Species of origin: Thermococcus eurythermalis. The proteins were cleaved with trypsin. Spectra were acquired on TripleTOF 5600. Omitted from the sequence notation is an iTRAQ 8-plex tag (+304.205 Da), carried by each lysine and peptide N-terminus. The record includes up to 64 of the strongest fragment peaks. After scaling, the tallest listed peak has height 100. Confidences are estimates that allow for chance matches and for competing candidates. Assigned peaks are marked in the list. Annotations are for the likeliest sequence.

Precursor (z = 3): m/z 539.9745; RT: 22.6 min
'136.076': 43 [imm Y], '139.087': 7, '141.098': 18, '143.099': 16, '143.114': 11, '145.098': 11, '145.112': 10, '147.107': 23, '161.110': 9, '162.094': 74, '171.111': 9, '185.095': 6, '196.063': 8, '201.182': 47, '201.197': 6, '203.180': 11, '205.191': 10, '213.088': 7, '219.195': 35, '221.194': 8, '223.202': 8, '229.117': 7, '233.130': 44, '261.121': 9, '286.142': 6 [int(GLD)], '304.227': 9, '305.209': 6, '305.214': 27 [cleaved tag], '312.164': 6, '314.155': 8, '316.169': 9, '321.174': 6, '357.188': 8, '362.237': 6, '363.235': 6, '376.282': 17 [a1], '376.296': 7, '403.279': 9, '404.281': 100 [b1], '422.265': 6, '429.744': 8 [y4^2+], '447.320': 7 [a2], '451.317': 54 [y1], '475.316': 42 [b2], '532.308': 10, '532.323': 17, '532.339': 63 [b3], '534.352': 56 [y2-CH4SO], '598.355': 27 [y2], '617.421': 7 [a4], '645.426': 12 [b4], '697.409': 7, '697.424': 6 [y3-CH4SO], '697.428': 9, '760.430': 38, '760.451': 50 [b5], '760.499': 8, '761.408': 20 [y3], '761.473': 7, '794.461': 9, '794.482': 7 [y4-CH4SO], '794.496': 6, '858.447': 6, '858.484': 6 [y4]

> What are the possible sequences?
VAGLDPYM[Oxidation]K 99%

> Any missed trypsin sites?
It has none.

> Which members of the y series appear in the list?
y1, y2, y3 and y4.